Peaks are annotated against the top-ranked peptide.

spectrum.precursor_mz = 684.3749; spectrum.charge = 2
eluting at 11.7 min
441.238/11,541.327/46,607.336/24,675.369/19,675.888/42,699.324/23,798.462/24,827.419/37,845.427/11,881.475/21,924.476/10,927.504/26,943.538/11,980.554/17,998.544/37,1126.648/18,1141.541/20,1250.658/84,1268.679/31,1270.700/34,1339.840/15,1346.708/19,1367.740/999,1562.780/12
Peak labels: b5 (441.238), y5 (541.327), y11++ (607.336), precursor-H2O++ (675.369), b7 (699.324), y7 (798.462), b8 (827.419), b9 (924.476), y8 (927.504), y9 (998.544), y10 (1126.648), b12 (1250.658), y12 (1270.700), precursor (1367.740)
Likeliest peptide: PGSKAEEKPPTKV
Conf.: high
Other contenders: none
Modifications: none
Theoretical neutral mass: 1366.7456 Da
Share of listed intensity explained: 87%
Cleavages seen: 10 of 12
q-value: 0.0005
Organism: Rattus norvegicus
Neutral mass: 1366.735 Da
Order not shown by the fragments: P10-K12

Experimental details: The sample originates from Rattus norvegicus. Sample details: material: striatal slice releasate; extract: C18 microbead capture. No enzymatic digestion preceded the measurement of these peptides. Acquired on timsTOF Pro 2.